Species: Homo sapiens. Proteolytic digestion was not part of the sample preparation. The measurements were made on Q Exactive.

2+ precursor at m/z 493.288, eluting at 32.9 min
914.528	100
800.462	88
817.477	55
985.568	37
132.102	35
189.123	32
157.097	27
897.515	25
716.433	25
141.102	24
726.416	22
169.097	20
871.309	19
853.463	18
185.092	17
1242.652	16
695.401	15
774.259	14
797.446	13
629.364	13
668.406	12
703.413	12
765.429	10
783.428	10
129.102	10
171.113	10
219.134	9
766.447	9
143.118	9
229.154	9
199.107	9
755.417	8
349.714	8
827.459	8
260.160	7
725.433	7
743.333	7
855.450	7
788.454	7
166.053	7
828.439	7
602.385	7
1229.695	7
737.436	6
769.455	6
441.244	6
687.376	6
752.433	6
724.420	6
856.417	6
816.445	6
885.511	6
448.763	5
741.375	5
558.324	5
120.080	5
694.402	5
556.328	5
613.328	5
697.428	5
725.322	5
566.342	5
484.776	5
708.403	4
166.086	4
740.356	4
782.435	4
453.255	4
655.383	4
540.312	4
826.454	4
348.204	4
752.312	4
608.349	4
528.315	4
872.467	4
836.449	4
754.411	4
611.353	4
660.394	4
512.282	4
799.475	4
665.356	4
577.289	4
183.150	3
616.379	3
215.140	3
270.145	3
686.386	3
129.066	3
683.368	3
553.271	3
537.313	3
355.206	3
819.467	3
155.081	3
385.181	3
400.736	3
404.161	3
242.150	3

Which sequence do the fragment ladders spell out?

Converting the precursor at m/z 493.288 (2+) to neutral mass gives 984.561 Da.

y ladder as read from the C-terminus, with water plus a proton (19.018) as the base:
y1 132.102: +113.084 = L/I
y2 189.123: +57.021 = G
y3 260.160: +71.037 = A
y ion 602.385: +342.225 = a gap, left open
y ion 716.433: +114.048 = N
y ion 817.477: +101.044 = T
y ion 914.528: +97.051 = P
MH+ exceeds the last y ion by 71.04, corresponding to A

In the b series, reading runs from the N-terminus and begins at a proton (1.007):
b2 169.097: +168.090 = a mass that would fit A + P
b3 270.145: +101.048 = T
b5 512.282: +242.137 = a mass that would fit E + L/I, or K + N
b6 613.328: +101.046 = T
b7 726.416: +113.088 = L/I
b8 797.446: +71.030 = A
From the final b ion to the whole peptide (MH+ minus water): 170.11 = a mass that would fit A + V, or G + L/I

Joining the ladders at b 512.282 and y 602.385: 128.09 = K

Match = APTNKTLAGL, mass (calc.) = 984.560 Da. The ladders do not distinguish L from I.

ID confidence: almost certain
Labelled peaks:
y1 132.102
y2 189.123
y3 260.160
y6 602.385
y7 716.433
y8 817.477
y9 914.528
b2 169.097
b3 270.145
b5 512.282
b6 613.328
b7 726.416
b8 797.446
y2-H2O 171.113
y7-H2O 2+ 349.714
y9-H2O 2+ 448.763
b7-H2O 708.403
a2 141.102
a3 242.150
a8 769.455
precursor-NH3 2+ 484.776
precursor 985.568
int AG 129.066
int PT 199.107
int TL 215.140
int PTNK 441.244